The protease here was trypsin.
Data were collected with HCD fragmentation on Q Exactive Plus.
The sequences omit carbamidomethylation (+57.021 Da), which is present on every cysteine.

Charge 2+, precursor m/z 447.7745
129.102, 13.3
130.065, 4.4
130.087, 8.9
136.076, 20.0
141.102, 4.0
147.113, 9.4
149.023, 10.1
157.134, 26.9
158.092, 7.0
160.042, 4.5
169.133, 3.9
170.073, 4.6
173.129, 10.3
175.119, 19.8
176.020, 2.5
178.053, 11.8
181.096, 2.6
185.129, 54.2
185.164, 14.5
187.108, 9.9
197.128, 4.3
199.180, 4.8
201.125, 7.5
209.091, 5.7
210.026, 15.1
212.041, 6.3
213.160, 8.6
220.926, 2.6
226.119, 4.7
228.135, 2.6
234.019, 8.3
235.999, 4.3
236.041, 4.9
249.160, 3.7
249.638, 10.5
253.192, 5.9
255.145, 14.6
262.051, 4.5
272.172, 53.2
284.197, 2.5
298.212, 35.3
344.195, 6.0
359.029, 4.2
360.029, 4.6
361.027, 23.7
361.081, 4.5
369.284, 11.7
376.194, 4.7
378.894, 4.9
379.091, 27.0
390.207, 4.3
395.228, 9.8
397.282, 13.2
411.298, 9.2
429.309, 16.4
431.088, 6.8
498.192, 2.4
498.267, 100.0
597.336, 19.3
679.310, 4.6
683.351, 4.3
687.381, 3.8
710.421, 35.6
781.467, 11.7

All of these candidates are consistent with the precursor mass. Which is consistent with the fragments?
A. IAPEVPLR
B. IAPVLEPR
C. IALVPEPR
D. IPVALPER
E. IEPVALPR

It is C, IALVPEPR.

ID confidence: almost certain
Peak assignments: a2+ = 157.134, y1-NH3+ = 158.092, internal VP-CO = 169.133, y1+ = 175.119, b2+ = 185.129, internal LV-CO = 185.164, internal VP = 197.128, internal LV = 213.160, y4++ = 249.638, y2-NH3+ = 255.145, y2+ = 272.172, internal ALV = 284.197, b3+ = 298.212, a4+ = 369.284, b4+ = 397.282, y4+ = 498.267, y5+ = 597.336, y6+ = 710.421